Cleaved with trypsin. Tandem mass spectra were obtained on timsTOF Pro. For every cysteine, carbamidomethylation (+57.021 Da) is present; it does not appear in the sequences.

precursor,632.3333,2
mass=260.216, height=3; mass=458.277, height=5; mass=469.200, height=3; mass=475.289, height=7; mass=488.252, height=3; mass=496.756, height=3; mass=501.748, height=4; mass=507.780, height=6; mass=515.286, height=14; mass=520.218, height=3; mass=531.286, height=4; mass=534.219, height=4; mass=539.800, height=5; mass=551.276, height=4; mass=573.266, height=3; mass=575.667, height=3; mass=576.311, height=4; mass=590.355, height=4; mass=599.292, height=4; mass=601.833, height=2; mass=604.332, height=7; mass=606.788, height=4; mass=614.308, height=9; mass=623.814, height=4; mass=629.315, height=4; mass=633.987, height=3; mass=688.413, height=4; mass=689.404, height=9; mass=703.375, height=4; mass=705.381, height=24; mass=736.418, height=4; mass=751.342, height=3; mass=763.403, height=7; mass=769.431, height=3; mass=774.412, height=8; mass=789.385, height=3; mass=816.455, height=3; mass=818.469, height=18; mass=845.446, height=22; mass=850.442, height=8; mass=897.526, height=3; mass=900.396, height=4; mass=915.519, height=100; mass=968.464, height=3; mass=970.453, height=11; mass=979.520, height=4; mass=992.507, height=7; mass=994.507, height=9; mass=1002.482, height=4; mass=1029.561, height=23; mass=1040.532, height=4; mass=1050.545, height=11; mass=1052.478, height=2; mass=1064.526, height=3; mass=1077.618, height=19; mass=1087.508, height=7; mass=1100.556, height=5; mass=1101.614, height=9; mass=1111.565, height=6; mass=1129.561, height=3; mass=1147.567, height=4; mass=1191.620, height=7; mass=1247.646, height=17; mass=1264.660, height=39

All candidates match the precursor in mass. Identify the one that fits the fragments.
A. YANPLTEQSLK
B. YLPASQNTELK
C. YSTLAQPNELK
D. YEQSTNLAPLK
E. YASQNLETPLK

It is A, YANPLTEQSLK. Matched b and y ions per candidate: 8 for A, 1 for B, 0 for C, 0 for D and 2 for E.

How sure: near certain, 99%
Peaks accounted for:
475.289	y4
515.286	y9++
604.332	y5
705.381	y6
789.385	b7
818.469	y7
915.519	y8
1029.561	y9